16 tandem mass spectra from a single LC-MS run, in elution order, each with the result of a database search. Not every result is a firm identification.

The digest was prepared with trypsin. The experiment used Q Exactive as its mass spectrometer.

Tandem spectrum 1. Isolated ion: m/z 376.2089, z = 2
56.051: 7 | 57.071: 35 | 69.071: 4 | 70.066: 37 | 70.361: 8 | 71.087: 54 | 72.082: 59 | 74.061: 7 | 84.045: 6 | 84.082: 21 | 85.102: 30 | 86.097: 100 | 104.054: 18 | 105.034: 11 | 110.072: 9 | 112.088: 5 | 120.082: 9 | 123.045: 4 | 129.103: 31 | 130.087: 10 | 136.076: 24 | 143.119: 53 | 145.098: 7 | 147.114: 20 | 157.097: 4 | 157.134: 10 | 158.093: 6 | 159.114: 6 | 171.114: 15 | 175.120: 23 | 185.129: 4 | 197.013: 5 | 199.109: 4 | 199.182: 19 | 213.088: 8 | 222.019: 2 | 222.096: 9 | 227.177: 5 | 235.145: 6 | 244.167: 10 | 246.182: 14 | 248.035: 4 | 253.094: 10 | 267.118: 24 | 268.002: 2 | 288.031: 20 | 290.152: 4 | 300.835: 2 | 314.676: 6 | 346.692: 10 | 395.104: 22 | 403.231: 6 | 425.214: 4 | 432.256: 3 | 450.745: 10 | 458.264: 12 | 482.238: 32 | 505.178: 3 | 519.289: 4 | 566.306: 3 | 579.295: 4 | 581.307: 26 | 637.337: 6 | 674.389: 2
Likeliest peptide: GIVGYSR
Confidence: 50%
Lower-ranked matches: none close
Precursor neutral mass: 750.403 Da
Interpreted peaks:
56.051: 7 <unknown> | 57.071: 35 <unknown> | 69.071: 4 <unknown> | 70.066: 37 <unknown> | 70.361: 8 <unknown> | 71.087: 54 <unknown> | 72.082: 59 <imm. V> | 74.061: 7 <unknown> | 84.045: 6 <unknown> | 84.082: 21 <unknown> | 85.102: 30 <unknown> | 86.097: 100 <imm. L/I> | 104.054: 18 <unknown> | 105.034: 11 <unknown> | 110.072: 9 <unknown> | 112.088: 5 <imm. R-NH3> | 120.082: 9 <unknown> | 123.045: 4 <unknown> | 129.103: 31 <unknown> | 130.087: 10 <unknown> | 136.076: 24 <imm. Y> | 143.119: 53 <a(2)+> | 145.098: 7 <unknown> | 147.114: 20 <unknown> | 157.097: 4 <unknown> | 157.134: 10 <unknown> | 158.093: 6 <y(1)-NH3+> | 159.114: 6 <unknown> | 171.114: 15 <b(2)+> | 175.120: 23 <y(1)+> | 185.129: 4 <unknown> | 197.013: 5 <unknown> | 199.109: 4 <unknown> | 199.182: 19 <unknown> | 213.088: 8 <unknown> | 222.019: 2 <unknown> | 222.096: 9 <unknown> | 227.177: 5 <unknown> | 235.145: 6 <unknown> | 244.167: 10 <unknown> | 246.182: 14 <unknown> | 248.035: 4 <unknown> | 253.094: 10 <unknown> | 267.118: 24 <unknown> | 268.002: 2 <unknown> | 288.031: 20 <unknown> | 290.152: 4 <unknown> | 300.835: 2 <unknown> | 314.676: 6 <unknown> | 346.692: 10 <unknown> | 395.104: 22 <unknown> | 403.231: 6 <unknown> | 425.214: 4 <y(3)+> | 432.256: 3 <unknown> | 450.745: 10 <unknown> | 458.264: 12 <unknown> | 482.238: 32 <y(4)+> | 505.178: 3 <unknown> | 519.289: 4 <unknown> | 566.306: 3 <unknown> | 579.295: 4 <unknown> | 581.307: 26 <y(5)+> | 637.337: 6 <unknown> | 674.389: 2 <unknown>

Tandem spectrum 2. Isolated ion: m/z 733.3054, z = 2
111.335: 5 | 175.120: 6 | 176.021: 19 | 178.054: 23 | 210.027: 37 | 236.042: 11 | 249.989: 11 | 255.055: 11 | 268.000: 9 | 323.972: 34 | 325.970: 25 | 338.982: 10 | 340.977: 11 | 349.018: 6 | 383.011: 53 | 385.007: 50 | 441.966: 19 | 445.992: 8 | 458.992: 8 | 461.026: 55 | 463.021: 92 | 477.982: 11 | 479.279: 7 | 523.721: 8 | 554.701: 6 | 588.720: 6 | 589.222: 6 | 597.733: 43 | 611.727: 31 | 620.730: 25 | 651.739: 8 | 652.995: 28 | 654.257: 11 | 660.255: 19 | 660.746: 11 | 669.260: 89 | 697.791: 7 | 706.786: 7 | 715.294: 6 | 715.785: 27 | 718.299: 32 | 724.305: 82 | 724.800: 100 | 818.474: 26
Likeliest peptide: no peptide assigned
Precursor neutral mass: 1464.596 Da

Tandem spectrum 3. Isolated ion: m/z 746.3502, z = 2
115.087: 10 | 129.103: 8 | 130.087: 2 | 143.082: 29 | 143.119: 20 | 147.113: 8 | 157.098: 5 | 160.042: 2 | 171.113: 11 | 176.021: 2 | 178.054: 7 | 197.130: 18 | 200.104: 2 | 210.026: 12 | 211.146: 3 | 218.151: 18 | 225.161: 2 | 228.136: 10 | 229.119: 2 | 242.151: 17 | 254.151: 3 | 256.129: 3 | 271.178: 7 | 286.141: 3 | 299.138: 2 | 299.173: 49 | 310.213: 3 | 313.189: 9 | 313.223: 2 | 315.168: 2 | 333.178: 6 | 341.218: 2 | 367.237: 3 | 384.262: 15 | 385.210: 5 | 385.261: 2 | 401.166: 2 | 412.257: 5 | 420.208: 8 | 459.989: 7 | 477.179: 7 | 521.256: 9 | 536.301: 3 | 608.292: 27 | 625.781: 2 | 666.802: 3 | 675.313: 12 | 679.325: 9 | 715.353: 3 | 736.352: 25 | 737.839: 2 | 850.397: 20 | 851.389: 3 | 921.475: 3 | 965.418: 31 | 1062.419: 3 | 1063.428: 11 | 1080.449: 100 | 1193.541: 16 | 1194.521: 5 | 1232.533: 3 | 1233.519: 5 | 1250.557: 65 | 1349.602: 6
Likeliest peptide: none found
Precursor neutral mass: 1490.686 Da

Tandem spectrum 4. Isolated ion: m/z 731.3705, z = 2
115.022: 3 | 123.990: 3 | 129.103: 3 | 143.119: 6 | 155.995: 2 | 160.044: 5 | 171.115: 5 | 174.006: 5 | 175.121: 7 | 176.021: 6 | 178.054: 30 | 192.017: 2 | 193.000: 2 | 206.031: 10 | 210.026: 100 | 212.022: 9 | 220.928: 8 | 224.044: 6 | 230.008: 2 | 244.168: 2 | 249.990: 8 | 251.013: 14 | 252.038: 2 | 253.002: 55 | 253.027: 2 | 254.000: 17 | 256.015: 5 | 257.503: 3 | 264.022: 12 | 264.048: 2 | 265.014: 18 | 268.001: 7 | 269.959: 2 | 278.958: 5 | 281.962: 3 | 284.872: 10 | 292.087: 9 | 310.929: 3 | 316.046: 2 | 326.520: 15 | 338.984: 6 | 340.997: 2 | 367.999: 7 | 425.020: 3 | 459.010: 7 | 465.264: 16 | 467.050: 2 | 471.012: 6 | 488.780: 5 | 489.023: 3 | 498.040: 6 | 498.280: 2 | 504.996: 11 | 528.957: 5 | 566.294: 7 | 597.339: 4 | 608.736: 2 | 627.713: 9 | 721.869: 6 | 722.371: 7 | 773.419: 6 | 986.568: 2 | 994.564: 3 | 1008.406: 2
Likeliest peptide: none found
Precursor neutral mass: 1460.726 Da

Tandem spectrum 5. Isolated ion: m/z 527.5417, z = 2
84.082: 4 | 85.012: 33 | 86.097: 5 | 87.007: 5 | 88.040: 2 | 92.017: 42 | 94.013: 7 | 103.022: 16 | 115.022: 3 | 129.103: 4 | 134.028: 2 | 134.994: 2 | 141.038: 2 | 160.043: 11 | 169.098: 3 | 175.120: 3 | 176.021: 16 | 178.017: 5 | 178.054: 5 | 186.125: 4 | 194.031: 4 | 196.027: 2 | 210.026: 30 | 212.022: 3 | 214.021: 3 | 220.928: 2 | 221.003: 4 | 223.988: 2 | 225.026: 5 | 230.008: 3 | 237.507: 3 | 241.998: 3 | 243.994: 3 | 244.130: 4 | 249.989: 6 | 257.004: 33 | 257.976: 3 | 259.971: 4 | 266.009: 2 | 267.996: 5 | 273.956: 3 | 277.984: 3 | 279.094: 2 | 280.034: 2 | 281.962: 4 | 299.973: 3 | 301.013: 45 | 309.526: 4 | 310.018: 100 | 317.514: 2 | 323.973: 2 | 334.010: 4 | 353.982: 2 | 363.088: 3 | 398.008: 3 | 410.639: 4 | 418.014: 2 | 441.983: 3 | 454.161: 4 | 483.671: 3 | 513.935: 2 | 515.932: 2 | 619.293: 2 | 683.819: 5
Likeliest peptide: unassigned
Precursor neutral mass: 1053.069 Da

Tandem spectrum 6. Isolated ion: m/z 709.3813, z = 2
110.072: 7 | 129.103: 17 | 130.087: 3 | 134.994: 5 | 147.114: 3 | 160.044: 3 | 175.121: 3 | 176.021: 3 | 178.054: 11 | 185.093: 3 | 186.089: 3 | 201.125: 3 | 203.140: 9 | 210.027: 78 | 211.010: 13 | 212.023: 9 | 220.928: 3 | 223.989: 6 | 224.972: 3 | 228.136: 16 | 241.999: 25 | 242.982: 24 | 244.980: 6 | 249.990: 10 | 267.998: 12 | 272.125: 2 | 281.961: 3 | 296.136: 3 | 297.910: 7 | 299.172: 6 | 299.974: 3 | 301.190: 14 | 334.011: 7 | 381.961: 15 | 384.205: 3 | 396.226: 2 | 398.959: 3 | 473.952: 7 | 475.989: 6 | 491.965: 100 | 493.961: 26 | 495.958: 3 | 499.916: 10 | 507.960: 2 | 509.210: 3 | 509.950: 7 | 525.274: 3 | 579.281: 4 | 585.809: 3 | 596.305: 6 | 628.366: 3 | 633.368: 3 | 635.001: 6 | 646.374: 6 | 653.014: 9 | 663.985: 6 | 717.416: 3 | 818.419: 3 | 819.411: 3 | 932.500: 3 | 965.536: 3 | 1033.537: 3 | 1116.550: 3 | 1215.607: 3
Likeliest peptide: LNADSTVASKEVLA
Confidence: 80%
Lower-ranked matches: none close
Precursor neutral mass: 1416.748 Da
Interpreted peaks:
110.072: 7 <unknown> | 129.103: 17 <unknown> | 130.087: 3 <unknown> | 134.994: 5 <unknown> | 147.114: 3 <unknown> | 160.044: 3 <unknown> | 175.121: 3 <unknown> | 176.021: 3 <unknown> | 178.054: 11 <unknown> | 185.093: 3 <unknown> | 186.089: 3 <unknown> | 201.125: 3 <unknown> | 203.140: 9 <y(2)+> | 210.027: 78 <unknown> | 211.010: 13 <unknown> | 212.023: 9 <unknown> | 220.928: 3 <unknown> | 223.989: 6 <unknown> | 224.972: 3 <unknown> | 228.136: 16 <b(2)+> | 241.999: 25 <unknown> | 242.982: 24 <unknown> | 244.980: 6 <unknown> | 249.990: 10 <unknown> | 267.998: 12 <unknown> | 272.125: 2 <unknown> | 281.961: 3 <unknown> | 296.136: 3 <unknown> | 297.910: 7 <unknown> | 299.172: 6 <b(3)+> | 299.974: 3 <unknown> | 301.190: 14 <unknown> | 334.011: 7 <unknown> | 381.961: 15 <unknown> | 384.205: 3 <unknown> | 396.226: 2 <unknown> | 398.959: 3 <unknown> | 473.952: 7 <unknown> | 475.989: 6 <unknown> | 491.965: 100 <unknown> | 493.961: 26 <unknown> | 495.958: 3 <unknown> | 499.916: 10 <unknown> | 507.960: 2 <unknown> | 509.210: 3 <unknown> | 509.950: 7 <unknown> | 525.274: 3 <unknown> | 579.281: 4 <unknown> | 585.809: 3 <unknown> | 596.305: 6 <unknown> | 628.366: 3 <y(6)-H2O+> | 633.368: 3 <unknown> | 635.001: 6 <unknown> | 646.374: 6 <y(6)+> | 653.014: 9 <unknown> | 663.985: 6 <unknown> | 717.416: 3 <y(7)+> | 818.419: 3 <unknown> | 819.411: 3 <unknown> | 932.500: 3 <unknown> | 965.536: 3 <unknown> | 1033.537: 3 <unknown> | 1116.550: 3 <b(11)+> | 1215.607: 3 <b(12)+>

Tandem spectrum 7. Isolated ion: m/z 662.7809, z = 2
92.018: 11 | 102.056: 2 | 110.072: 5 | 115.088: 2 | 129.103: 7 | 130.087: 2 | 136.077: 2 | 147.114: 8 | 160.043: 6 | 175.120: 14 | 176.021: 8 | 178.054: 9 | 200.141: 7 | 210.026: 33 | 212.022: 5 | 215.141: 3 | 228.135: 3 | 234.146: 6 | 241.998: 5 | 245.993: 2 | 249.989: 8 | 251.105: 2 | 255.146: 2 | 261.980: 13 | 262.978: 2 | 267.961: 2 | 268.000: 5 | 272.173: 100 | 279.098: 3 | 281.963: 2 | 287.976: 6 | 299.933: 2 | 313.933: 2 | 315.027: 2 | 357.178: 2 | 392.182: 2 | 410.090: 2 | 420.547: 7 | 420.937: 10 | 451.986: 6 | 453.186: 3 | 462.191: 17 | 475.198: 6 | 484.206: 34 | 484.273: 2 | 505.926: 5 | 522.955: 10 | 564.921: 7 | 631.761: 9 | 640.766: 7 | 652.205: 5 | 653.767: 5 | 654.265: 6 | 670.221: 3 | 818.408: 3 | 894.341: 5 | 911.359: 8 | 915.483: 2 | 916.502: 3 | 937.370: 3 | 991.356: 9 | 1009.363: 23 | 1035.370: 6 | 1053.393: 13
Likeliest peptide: no reliable match
Precursor neutral mass: 1323.547 Da

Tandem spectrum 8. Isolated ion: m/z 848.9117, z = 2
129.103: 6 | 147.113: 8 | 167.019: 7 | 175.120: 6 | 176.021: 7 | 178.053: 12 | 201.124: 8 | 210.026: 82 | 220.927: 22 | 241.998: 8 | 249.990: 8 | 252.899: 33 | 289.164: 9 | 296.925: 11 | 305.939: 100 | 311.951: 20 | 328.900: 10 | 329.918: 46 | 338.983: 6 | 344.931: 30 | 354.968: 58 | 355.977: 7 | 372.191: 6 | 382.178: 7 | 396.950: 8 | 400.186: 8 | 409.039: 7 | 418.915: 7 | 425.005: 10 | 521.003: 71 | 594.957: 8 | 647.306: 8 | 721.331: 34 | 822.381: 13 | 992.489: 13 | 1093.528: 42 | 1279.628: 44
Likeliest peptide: SGSSVSVTGLTPYGDNR
Confidence: 90%
Lower-ranked matches: none close
Formula: C70H113N21O28
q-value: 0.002
Precursor neutral mass: 1695.809 Da
Interpreted peaks:
129.103: 6 <unknown> | 147.113: 8 <unknown> | 167.019: 7 <unknown> | 175.120: 6 <y(1)+> | 176.021: 7 <unknown> | 178.053: 12 <unknown> | 201.124: 8 <unknown> | 210.026: 82 <unknown> | 220.927: 22 <unknown> | 241.998: 8 <unknown> | 249.990: 8 <unknown> | 252.899: 33 <unknown> | 289.164: 9 <y(2)+> | 296.925: 11 <unknown> | 305.939: 100 <unknown> | 311.951: 20 <unknown> | 328.900: 10 <unknown> | 329.918: 46 <unknown> | 338.983: 6 <unknown> | 344.931: 30 <unknown> | 354.968: 58 <unknown> | 355.977: 7 <unknown> | 372.191: 6 <unknown> | 382.178: 7 <unknown> | 396.950: 8 <unknown> | 400.186: 8 <b(5)-H2O+> | 409.039: 7 <unknown> | 418.915: 7 <unknown> | 425.005: 10 <unknown> | 521.003: 71 <unknown> | 594.957: 8 <unknown> | 647.306: 8 <unknown> | 721.331: 34 <y(6)+> | 822.381: 13 <y(7)+> | 992.489: 13 <y(9)+> | 1093.528: 42 <y(10)+> | 1279.628: 44 <y(12)+>

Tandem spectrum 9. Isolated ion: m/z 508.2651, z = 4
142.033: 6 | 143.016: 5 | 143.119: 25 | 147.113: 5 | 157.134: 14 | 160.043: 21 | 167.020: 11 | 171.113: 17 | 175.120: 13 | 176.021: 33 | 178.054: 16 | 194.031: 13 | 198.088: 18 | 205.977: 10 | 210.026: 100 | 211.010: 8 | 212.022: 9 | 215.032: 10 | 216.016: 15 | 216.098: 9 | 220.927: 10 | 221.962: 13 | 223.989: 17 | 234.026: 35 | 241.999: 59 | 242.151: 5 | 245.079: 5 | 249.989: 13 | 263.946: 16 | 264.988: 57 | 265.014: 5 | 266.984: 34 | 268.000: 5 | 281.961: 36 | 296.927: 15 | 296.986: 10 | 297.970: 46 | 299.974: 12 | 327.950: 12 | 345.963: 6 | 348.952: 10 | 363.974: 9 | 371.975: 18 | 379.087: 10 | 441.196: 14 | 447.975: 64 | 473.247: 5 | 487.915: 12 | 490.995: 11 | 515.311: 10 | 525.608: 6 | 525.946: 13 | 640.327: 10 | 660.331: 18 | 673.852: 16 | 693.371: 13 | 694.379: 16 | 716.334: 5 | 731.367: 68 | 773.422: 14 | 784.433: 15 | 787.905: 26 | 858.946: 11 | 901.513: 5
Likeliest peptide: GSAVAALNDSDKKIGEDAIR
Confidence: 85%
Lower-ranked matches: none close
Formula: C84H144N26O32
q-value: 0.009
Precursor neutral mass: 2029.031 Da
Interpreted peaks:
142.033: 6 <unknown> | 143.016: 5 <unknown> | 143.119: 25 <unknown> | 147.113: 5 <unknown> | 157.134: 14 <unknown> | 160.043: 21 <unknown> | 167.020: 11 <unknown> | 171.113: 17 <unknown> | 175.120: 13 <y(1)+> | 176.021: 33 <unknown> | 178.054: 16 <unknown> | 194.031: 13 <unknown> | 198.088: 18 <b(3)-H2O+> | 205.977: 10 <unknown> | 210.026: 100 <unknown> | 211.010: 8 <unknown> | 212.022: 9 <unknown> | 215.032: 10 <unknown> | 216.016: 15 <unknown> | 216.098: 9 <b(3)+> | 220.927: 10 <unknown> | 221.962: 13 <unknown> | 223.989: 17 <unknown> | 234.026: 35 <unknown> | 241.999: 59 <unknown> | 242.151: 5 <unknown> | 245.079: 5 <unknown> | 249.989: 13 <unknown> | 263.946: 16 <unknown> | 264.988: 57 <unknown> | 265.014: 5 <unknown> | 266.984: 34 <unknown> | 268.000: 5 <unknown> | 281.961: 36 <unknown> | 296.927: 15 <unknown> | 296.986: 10 <unknown> | 297.970: 46 <unknown> | 299.974: 12 <unknown> | 327.950: 12 <unknown> | 345.963: 6 <unknown> | 348.952: 10 <unknown> | 363.974: 9 <unknown> | 371.975: 18 <unknown> | 379.087: 10 <unknown> | 441.196: 14 <unknown> | 447.975: 64 <unknown> | 473.247: 5 <unknown> | 487.915: 12 <unknown> | 490.995: 11 <unknown> | 515.311: 10 <y(9)++> | 525.608: 6 <unknown> | 525.946: 13 <unknown> | 640.327: 10 <unknown> | 660.331: 18 <y(6)+> | 673.852: 16 <y(12)++> | 693.371: 13 <unknown> | 694.379: 16 <unknown> | 716.334: 5 <unknown> | 731.367: 68 <unknown> | 773.422: 14 <y(7)+> | 784.433: 15 <unknown> | 787.905: 26 <unknown> | 858.946: 11 <unknown> | 901.513: 5 <y(8)+>

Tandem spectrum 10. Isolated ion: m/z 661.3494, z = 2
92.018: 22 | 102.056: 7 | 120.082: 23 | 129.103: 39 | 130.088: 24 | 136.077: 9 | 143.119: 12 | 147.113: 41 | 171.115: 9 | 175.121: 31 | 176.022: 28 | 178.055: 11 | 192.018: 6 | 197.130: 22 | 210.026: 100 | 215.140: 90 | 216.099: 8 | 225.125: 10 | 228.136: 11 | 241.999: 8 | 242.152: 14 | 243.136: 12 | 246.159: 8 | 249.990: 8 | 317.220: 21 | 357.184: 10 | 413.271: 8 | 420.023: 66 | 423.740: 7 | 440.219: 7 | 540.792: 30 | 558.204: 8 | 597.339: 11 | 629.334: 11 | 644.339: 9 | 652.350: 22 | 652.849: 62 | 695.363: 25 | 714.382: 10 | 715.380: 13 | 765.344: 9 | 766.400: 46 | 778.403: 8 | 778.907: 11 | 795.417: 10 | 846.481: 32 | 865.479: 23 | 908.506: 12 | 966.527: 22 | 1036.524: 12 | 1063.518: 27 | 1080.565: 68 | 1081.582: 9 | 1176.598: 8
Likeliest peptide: none found
Precursor neutral mass: 1320.684 Da

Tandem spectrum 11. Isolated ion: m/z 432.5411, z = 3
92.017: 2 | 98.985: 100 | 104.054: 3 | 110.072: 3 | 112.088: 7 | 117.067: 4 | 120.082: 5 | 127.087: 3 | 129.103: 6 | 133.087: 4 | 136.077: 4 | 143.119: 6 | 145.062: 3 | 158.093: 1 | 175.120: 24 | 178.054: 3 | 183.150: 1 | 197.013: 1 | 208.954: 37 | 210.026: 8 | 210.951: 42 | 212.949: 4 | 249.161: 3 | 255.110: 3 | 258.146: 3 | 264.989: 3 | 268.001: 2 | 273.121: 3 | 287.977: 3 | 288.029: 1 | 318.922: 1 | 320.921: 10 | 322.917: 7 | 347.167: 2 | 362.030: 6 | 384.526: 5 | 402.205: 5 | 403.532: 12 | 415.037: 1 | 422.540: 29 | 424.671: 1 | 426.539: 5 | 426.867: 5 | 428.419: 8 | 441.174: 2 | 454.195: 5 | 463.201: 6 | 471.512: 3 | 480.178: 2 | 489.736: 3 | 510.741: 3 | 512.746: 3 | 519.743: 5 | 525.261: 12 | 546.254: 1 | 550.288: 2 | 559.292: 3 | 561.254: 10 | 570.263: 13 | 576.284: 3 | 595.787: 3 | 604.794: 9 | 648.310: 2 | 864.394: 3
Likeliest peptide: unknown
Precursor neutral mass: 1294.601 Da

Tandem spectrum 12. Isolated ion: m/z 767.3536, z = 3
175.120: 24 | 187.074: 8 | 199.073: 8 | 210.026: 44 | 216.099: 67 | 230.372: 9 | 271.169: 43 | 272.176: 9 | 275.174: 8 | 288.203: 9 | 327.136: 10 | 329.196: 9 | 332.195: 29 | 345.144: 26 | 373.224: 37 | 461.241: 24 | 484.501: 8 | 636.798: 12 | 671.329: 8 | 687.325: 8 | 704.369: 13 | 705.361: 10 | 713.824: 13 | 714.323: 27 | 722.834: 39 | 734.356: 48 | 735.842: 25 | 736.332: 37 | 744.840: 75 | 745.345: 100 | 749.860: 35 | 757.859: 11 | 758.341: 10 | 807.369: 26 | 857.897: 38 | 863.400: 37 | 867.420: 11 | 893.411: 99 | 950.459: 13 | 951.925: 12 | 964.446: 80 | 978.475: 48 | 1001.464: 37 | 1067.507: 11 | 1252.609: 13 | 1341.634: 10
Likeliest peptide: EGSAGIATDMSAADAIREEYSR
Confidence: 90%
Lower-ranked matches: none close
Formula: C93H150N28O38S
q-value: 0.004
Precursor neutral mass: 2299.039 Da
Interpreted peaks:
175.120: 24 <y(1)+> | 187.074: 8 <b(2)+> | 199.073: 8 <unknown> | 210.026: 44 <unknown> | 216.099: 67 <int(GSA)> | 230.372: 9 <unknown> | 271.169: 43 <unknown> | 272.176: 9 <unknown> | 275.174: 8 <unknown> | 288.203: 9 <unknown> | 327.136: 10 <b(4)-H2O+> | 329.196: 9 <unknown> | 332.195: 29 <unknown> | 345.144: 26 <b(4)+> | 373.224: 37 <unknown> | 461.241: 24 <unknown> | 484.501: 8 <unknown> | 636.798: 12 <unknown> | 671.329: 8 <unknown> | 687.325: 8 <b(8)+> | 704.369: 13 <unknown> | 705.361: 10 <unknown> | 713.824: 13 <unknown> | 714.323: 27 <unknown> | 722.834: 39 <unknown> | 734.356: 48 <unknown> | 735.842: 25 <unknown> | 736.332: 37 <unknown> | 744.840: 75 <unknown> | 745.345: 100 <unknown> | 749.860: 35 <y(13)++> | 757.859: 11 <unknown> | 758.341: 10 <unknown> | 807.369: 26 <y(14)++> | 857.897: 38 <y(15)++> | 863.400: 37 <unknown> | 867.420: 11 <unknown> | 893.411: 99 <y(16)++> | 950.459: 13 <unknown> | 951.925: 12 <unknown> | 964.446: 80 <unknown> | 978.475: 48 <y(18)++> | 1001.464: 37 <unknown> | 1067.507: 11 <unknown> | 1252.609: 13 <unknown> | 1341.634: 10 <unknown>

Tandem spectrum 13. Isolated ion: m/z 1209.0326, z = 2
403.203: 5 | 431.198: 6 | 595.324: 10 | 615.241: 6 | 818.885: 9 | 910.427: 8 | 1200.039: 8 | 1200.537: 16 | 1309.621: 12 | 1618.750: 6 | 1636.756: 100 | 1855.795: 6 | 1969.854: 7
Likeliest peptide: QYGVDSMPETGENVAEDFSVSR
Confidence: 60%
Lower-ranked matches: none close
Precursor neutral mass: 2416.051 Da
Interpreted peaks:
403.203: 5 <unknown> | 431.198: 6 <b(4)-NH3+> | 595.324: 10 <y(5)+> | 615.241: 6 <unknown> | 818.885: 9 <y(15)++> | 910.427: 8 <y(8)+> | 1200.039: 8 <precursor-H2O++> | 1200.537: 16 <precursor-NH3++> | 1309.621: 12 <y(12)+> | 1618.750: 6 <y(15)-H2O+> | 1636.756: 100 <y(15)+> | 1855.795: 6 <unknown> | 1969.854: 7 <y(18)+>

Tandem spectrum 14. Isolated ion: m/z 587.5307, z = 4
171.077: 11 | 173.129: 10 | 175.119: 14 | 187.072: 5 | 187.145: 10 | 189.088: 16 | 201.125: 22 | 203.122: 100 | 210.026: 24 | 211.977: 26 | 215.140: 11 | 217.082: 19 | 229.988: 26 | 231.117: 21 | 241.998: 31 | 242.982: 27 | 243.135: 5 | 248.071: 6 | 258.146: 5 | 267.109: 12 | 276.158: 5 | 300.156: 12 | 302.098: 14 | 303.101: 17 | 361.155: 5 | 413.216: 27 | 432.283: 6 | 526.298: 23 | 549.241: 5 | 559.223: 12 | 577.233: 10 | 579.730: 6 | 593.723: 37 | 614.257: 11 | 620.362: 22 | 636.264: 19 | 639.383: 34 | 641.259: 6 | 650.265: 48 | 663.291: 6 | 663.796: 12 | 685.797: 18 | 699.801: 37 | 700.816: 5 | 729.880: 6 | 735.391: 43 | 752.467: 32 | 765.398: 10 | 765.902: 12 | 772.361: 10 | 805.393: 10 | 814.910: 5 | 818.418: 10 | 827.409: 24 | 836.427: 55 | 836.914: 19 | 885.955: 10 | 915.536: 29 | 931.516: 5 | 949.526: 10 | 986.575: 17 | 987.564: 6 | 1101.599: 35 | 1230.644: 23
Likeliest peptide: no peptide assigned
Precursor neutral mass: 2346.094 Da
Some peaks fit a peptide that may have been co-isolated: MVADLEDAYILLHEK (3+, m/z 587.30): b(2)+ 231.117, y(2)+ 276.158, y(3)+ 413.216, y(4)+ 526.298, y(5)+ 639.383, y(6)+ 752.467, y(7)+ 915.536, y(9)+ 1101.599, y(10)+ 1230.644

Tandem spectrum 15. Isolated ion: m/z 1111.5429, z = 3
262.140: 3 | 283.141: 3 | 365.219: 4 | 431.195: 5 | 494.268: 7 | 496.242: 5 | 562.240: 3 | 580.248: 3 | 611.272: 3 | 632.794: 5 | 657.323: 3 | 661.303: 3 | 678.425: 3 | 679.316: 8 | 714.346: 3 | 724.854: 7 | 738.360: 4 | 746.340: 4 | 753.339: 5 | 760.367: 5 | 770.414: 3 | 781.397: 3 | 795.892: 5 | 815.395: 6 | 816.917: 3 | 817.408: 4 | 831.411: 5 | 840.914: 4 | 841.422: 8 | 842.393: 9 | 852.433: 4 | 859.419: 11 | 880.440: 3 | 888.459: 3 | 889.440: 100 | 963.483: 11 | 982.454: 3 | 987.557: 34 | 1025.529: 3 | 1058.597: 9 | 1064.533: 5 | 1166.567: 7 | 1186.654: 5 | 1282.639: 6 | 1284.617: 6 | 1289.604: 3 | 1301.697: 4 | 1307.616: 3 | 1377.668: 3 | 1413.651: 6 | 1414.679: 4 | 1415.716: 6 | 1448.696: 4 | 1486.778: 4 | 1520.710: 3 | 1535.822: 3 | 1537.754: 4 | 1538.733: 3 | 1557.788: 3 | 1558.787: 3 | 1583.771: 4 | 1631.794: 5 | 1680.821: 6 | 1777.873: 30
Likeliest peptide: not identified
Precursor neutral mass: 3331.607 Da

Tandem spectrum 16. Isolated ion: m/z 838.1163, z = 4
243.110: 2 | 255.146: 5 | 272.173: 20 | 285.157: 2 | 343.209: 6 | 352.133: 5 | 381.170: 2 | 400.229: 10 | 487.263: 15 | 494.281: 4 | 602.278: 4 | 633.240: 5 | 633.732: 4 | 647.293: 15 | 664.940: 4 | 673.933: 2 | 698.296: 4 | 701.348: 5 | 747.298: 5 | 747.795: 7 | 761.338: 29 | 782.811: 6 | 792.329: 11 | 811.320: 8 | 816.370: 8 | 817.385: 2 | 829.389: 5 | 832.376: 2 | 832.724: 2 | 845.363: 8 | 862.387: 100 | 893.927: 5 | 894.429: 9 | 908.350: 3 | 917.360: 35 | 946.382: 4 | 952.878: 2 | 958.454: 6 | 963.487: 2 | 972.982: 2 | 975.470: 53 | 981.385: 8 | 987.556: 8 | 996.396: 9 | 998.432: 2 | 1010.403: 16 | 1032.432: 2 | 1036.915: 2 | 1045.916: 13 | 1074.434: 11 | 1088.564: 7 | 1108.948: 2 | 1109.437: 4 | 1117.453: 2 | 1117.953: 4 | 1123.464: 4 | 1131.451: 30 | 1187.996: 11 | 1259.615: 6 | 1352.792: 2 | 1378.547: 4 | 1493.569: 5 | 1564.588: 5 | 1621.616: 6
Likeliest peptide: no confident match
Precursor neutral mass: 3348.436 Da